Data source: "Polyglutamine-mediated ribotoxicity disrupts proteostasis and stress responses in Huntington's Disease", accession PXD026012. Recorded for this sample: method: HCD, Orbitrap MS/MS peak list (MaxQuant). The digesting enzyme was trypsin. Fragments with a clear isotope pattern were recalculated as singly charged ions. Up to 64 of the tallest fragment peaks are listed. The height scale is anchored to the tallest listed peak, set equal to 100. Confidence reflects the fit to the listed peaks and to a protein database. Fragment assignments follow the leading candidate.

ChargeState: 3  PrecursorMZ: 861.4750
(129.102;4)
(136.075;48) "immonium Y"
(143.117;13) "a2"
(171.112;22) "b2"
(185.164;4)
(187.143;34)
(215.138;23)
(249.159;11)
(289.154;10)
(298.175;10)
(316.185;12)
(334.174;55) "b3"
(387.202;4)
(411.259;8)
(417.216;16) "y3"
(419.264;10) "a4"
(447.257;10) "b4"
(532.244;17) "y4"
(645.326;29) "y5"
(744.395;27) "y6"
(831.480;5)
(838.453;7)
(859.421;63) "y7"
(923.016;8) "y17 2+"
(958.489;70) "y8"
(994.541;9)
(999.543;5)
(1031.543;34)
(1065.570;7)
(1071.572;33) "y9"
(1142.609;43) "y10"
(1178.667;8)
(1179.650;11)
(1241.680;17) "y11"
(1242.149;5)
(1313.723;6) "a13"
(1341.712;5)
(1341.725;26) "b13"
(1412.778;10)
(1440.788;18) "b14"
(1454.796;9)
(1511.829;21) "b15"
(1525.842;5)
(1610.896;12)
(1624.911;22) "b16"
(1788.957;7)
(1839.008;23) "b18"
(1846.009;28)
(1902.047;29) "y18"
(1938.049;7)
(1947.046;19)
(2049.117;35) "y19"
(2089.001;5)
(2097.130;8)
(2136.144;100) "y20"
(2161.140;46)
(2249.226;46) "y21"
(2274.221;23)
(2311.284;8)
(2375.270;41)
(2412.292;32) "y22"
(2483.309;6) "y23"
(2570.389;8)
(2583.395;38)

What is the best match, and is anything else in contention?
VAYISFGPHAGKLVAIVDVIDQNR - 99%

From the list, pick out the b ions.
b2, b3, b4, b13, b14, b15, b16 and b18.

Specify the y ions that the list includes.
y3, y4, y5, y6, y7, y8, y9, y10, y11, y17, y18, y19, y20, y21, y22 and y23.

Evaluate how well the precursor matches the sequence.
The calculated value is m/z 861.4745, and the resulting error is +0.6 ppm.

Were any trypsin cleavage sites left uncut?
missed=1; after K12.